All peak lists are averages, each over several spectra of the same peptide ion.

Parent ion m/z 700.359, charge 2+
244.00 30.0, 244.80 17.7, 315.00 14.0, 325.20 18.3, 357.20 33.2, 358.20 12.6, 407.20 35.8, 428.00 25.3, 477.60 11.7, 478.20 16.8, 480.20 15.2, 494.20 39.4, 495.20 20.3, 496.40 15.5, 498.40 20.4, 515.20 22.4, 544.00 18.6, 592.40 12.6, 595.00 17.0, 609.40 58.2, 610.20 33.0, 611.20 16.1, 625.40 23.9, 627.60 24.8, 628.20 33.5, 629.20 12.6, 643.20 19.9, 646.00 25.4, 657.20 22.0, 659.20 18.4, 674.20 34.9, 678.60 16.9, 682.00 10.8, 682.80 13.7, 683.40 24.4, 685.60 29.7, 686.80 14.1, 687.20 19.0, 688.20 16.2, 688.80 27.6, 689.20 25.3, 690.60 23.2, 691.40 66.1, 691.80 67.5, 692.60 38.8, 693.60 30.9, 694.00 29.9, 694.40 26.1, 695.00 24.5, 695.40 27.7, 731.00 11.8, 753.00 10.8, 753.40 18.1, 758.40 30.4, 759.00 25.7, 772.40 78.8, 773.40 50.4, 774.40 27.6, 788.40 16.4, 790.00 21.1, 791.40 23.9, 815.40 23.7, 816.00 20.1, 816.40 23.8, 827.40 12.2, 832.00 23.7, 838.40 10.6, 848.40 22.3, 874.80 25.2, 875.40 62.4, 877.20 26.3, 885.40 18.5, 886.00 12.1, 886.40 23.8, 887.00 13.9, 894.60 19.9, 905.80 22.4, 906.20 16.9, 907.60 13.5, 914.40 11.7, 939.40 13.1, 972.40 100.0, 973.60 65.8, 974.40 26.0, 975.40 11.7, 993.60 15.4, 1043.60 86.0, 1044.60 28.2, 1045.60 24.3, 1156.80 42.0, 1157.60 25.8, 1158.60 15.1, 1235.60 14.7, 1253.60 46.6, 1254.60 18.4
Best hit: DQLASLYDSFIK
Conf.: 0.99
Could also be: nothing close
PTMs: none
Monoisotopic mass: 1398.7031 Da
Share of listed intensity explained: 37%
Bond coverage: 9 of 11
Residues the ladder does not order: D1-Q2, F10-I11
Peak annotations: 972.40 (y8+) | 1043.60 (y9+) | 772.40 (y6+) | 691.40 (precursor-H2O++) | 973.60 (y8+ isotope) | 609.40 (y5+) | 773.40 (y6+ isotope) | 1253.60 (b11+) | 1156.80 (y10+) | 494.20 (y4+) | 407.20 (y3+) | 628.20 (b6+) | 357.20 (b3+) | 244.00 (b2+) | 1044.60 (y9+ isotope) | 791.40 (b7+) | 515.20 (b5+) | 885.40 (y7+) | 1254.60 (b11+ isotope) | 993.60 (b9+) | 1235.60 (b11-H2O+) | 629.20 (b6+ isotope)

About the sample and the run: The biological material was derived from Danio rerio. Spectra were acquired by CID fragmentation. Fragments were measured at unit resolution, so match them within 0.5 m/z.